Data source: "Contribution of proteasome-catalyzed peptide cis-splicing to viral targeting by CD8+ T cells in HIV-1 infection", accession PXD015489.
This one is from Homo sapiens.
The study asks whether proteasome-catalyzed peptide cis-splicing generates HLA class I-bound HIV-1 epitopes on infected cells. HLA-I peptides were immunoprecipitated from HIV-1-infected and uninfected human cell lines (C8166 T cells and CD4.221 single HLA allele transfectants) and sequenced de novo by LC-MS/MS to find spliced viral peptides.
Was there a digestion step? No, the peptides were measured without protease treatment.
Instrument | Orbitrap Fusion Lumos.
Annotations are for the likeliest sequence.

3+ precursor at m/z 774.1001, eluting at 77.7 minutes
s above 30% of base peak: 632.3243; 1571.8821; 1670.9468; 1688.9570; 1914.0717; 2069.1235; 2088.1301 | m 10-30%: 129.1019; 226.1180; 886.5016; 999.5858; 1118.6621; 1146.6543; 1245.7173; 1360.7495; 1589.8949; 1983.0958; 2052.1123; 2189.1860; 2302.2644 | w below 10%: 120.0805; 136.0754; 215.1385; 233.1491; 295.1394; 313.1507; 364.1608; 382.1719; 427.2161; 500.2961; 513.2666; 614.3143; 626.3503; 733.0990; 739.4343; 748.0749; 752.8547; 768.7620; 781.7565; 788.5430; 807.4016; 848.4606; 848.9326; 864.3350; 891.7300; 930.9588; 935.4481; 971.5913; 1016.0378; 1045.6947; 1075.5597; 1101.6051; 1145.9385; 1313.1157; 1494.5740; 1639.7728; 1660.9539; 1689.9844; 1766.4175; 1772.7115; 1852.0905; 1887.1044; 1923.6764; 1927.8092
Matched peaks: y2 +LT 233.1491 | y6 632.3243 | y10 1075.5597 | b4 427.2161 | b6 +KA 626.3503 | b7 +I 739.4343 | b8 +F 886.5016 | b9 +L 999.5858 | b9²⁺ 500.2961 | b10 +F 1146.6543 | b11 +V 1245.7173 | b12 +D 1360.7495 | b14 +KT 1589.8949 | b15 +V 1688.9570 | b17 +PQ 1914.0717 | b19 +SS 2088.1301 | y2-H2O 215.1385 | y6-H2O 614.3143 | y20-H2O 2189.1860 | b14-H2O 1571.8821 | b15-H2O 1670.9468 | b18-H2O 1983.0958 | a9 971.5913 | a10 1118.6621 | a15 1660.9539 | internal PQ 226.1180 | internal PQS-H2O 295.1394 | internal PQS 313.1507 | internal PSEKA 513.2666 | Imm-F 120.0805
Proposed sequence: LPSEKAIFLFVDKTVPQSSLT [99%]
Chemical formula: C108H174N24O32
Calculated monoisotopic mass: 2319.2726 Da
Precursor mass error: +2.5 ppm
Matched intensity: 69%
Bonds covered: 12 of 20
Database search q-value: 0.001
Protein: Gamma-aminobutyric acid receptor-associated protein-like 2 (GABARAPL2, P60520)
Residues the ladder does not order: L1-E4, K5-A6, K13-T14, P16-Q17, L20-T21